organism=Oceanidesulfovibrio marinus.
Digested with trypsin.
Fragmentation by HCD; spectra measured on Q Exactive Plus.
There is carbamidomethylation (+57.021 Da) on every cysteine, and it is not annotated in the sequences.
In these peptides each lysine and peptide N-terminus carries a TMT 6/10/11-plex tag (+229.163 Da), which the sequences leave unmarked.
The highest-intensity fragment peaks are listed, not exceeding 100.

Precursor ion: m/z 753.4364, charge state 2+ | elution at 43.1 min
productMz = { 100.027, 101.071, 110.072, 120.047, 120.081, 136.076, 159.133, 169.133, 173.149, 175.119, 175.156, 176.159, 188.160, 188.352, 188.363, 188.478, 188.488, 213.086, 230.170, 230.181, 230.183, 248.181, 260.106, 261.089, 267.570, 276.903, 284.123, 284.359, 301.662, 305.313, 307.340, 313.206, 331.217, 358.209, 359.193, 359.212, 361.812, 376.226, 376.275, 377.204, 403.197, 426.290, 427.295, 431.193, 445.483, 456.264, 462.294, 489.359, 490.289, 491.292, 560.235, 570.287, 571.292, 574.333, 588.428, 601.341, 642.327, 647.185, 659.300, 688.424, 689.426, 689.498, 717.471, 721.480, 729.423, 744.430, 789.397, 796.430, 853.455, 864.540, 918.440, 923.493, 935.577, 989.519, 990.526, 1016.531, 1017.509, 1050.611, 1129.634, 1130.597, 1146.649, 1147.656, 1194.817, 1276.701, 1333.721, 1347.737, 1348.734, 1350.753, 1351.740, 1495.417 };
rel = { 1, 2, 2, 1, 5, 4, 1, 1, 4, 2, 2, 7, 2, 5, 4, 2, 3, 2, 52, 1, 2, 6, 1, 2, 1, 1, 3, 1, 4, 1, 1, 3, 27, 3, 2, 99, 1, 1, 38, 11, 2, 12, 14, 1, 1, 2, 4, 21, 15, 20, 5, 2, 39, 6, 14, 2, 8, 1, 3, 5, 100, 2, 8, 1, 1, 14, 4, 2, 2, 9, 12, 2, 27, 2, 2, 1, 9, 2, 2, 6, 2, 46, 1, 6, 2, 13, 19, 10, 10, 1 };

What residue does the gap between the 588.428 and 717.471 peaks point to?
The spacing comes out at 129.043. That corresponds to glutamate (E), residue mass 129.043.

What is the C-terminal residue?
Residue: lysine (K).

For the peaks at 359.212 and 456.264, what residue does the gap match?
Between the peaks lies a gap of 97.052, matching proline (P), for which the residue mass is 97.053.

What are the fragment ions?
{"y1+": 376.275, "y2+": 489.359, "y3+": 588.428, "y4+": 717.471, "y5+": 864.540, "y6+": 935.577, "y7+": 1050.611, "y8+": 1147.656, "y8++": 574.333, "b1+": 359.212, "b2+": 456.264, "b3+": 571.292, "b4+": 642.327, "b5+": 789.397, "b6+": 918.440, "b7+": 1017.509, "b8+": 1130.597, "y8-H2O+": 1129.634, "a1+": 331.217, "a7+": 989.519, "prec-H2O++": 744.430, "int PD": 213.086, "int PDA": 284.123, "int PDAF": 431.193, "int PDAFE": 560.235, "int PDAFEV": 659.300, "immonium F": 120.081, "intact tag": 230.170, "a7+ isotope": 990.526}

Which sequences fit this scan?
EPDAFEVLK [99%]

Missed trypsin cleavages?
Count: 0.

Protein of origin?
PAS domain S-box protein (E8L03_00310, A0ABX6ND12), residues 300 to 308; it is shared, with other genes numbering 1.

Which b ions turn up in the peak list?
b1, b2, b3, b4, b5, b6, b7 and b8.

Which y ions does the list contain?
y1, y2, y3, y4, y5, y6, y7 and y8.